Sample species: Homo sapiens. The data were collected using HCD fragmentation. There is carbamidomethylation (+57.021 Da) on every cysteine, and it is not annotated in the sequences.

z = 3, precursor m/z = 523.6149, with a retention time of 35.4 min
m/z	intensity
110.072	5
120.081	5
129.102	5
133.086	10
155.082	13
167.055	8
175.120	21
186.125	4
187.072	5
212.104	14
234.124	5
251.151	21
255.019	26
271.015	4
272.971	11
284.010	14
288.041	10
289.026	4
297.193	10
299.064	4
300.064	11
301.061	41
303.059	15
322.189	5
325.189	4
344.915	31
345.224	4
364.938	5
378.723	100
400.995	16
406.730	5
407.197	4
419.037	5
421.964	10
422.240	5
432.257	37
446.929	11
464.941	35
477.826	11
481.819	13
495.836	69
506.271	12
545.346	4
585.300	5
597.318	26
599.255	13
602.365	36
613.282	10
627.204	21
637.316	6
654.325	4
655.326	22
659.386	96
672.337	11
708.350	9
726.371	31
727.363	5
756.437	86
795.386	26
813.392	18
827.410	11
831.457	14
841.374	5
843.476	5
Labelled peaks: [(175.12, "y1"), (345.22, "y3"), (432.26, "y4"), (545.35, "y5"), (602.37, "y6"), (659.39, "y7"), (756.44, "y8"), (378.72, "y8++"), (843.48, "y9"), (422.24, "y9++"), (251.15, "b2"), (655.33, "b6"), (726.37, "b7"), (813.39, "b8"), (407.20, "b8++"), (506.27, "b5-H2O"), (637.32, "b6-H2O"), (708.35, "b7-H2O"), (795.39, "b8-H2O"), (155.08, "internal PG"), (212.10, "internal PGG"), (325.19, "internal PGGL"), (110.07, "Imm-H")]
Possible identities:
1. IHSSVMASPGGLSAVR [0.99]
Modified residues: none; Protein match: Anillin (ANLN, Q9NQW6); Location: 920-935; Observed mass: 1567.823 Da; Stretches of unproven order: I1-H2, S3-M6, A14-V15